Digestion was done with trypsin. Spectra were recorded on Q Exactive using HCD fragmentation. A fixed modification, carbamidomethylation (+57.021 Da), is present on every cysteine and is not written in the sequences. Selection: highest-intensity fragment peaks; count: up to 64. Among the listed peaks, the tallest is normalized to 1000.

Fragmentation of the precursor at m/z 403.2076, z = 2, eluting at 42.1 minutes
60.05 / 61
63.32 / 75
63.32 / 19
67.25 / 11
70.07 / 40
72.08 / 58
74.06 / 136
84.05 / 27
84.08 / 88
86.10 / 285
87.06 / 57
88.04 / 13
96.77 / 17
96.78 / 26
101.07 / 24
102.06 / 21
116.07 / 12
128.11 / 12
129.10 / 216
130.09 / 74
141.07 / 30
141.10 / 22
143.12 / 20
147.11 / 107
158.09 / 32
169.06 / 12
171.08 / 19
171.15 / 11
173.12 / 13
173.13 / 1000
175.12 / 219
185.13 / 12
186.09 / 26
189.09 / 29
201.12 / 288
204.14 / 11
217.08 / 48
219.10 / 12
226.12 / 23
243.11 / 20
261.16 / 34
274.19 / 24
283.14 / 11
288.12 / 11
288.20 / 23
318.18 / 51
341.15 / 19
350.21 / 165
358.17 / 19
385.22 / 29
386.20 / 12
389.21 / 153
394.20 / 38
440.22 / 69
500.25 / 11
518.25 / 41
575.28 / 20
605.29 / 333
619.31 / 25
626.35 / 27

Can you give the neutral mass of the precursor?
By the relation M = (m/z − 1.00728) × 2, M is 804.401 Da.

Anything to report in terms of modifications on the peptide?
None.

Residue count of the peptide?
A total of 8 residues.

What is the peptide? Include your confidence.
  SLSEAGNK (0.99)

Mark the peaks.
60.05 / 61 a1
63.32 / 75 n/a
63.32 / 19 n/a
67.25 / 11 n/a
70.07 / 40 n/a
72.08 / 58 n/a
74.06 / 136 n/a
84.05 / 27 Imm-E-H2O
84.08 / 88 Imm-K-NH3
86.10 / 285 Imm-L/I
87.06 / 57 Imm-N
88.04 / 13 n/a
96.77 / 17 n/a
96.78 / 26 n/a
101.07 / 24 n/a
102.06 / 21 Imm-E
116.07 / 12 n/a
128.11 / 12 n/a
129.10 / 216 y1-H2O
130.09 / 74 y1-NH3
141.07 / 30 n/a
141.10 / 22 n/a
143.12 / 20 n/a
147.11 / 107 y1
158.09 / 32 n/a
169.06 / 12 n/a
171.08 / 19 n/a
171.15 / 11 n/a
173.12 / 13 n/a
173.13 / 1000 a2
175.12 / 219 n/a
185.13 / 12 n/a
186.09 / 26 n/a
189.09 / 29 int SE-CO
201.12 / 288 b2
204.14 / 11 n/a
217.08 / 48 int SE
219.10 / 12 n/a
226.12 / 23 n/a
243.11 / 20 int AGN
261.16 / 34 y2
274.19 / 24 n/a
283.14 / 11 n/a
288.12 / 11 int SEA
288.20 / 23 n/a
318.18 / 51 y3
341.15 / 19 n/a
350.21 / 165 n/a
358.17 / 19 n/a
385.22 / 29 n/a
386.20 / 12 n/a
389.21 / 153 y4
394.20 / 38 precursor-H2O++
440.22 / 69 n/a
500.25 / 11 y5-H2O
518.25 / 41 y5
575.28 / 20 n/a
605.29 / 333 y6
619.31 / 25 n/a
626.35 / 27 n/a

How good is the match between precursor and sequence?
Error +3.6 ppm vs. calculated m/z 403.2061.

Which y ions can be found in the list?
y1, y2, y3, y4, y5 and y6.

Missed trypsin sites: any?
None present.